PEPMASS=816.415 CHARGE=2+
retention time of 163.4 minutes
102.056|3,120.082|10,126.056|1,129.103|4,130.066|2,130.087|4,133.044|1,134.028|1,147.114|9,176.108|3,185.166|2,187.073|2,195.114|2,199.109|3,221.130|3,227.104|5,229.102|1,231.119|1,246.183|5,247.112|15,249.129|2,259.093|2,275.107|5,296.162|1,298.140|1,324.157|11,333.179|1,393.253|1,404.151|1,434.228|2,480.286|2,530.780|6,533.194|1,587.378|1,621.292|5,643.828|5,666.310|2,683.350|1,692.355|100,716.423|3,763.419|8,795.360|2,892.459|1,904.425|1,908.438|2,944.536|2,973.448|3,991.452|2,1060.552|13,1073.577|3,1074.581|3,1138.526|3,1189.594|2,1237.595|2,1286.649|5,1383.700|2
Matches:
  FTPPQ(deam)PAEPWSFVK (very strong, 99%)
PTMs: deamidation on Q5
Theoretical neutral mass: 1630.8031 Da
Matched intensity: 75%
From protein: Liver carboxylesterase 1 (CES1, P23141)
Species: Homo sapiens
Measured neutral mass: 1630.815 Da
Order taken from the database: F1-T2, P6-A7, P9-W10
Peak assignments: 102.056 -> immonium E, 120.082 -> immonium F, 129.103 -> y1-H2O, 130.087 -> y1-NH3, 147.114 -> y1, 195.114 -> int(PP), 199.109 -> int(TP), 221.130 -> a2, 227.104 -> int(PQ(deam)), 246.183 -> y2, 296.162 -> int(TPP), 298.140 -> int(Q(deam)PA), 324.157 -> int(PPQ(deam)), 393.253 -> y3, 480.286 -> y4, 530.780 -> y9^2, 621.292 -> int(PPQ(deam)PAE), 643.828 -> y11^2, 683.350 -> y12-H2O^2, 692.355 -> y12^2, 763.419 -> y6, 892.459 -> y7, 1060.552 -> y9, 1189.594 -> y10, 1286.649 -> y11, 1383.700 -> y12

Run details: Sample: Homo sapiens. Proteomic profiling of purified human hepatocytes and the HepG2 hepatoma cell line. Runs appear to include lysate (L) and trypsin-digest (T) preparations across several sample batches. Sample details: method: Q Exactive, LC-MS/MS. Cleaved with trypsin. Tandem mass spectra were obtained by HCD.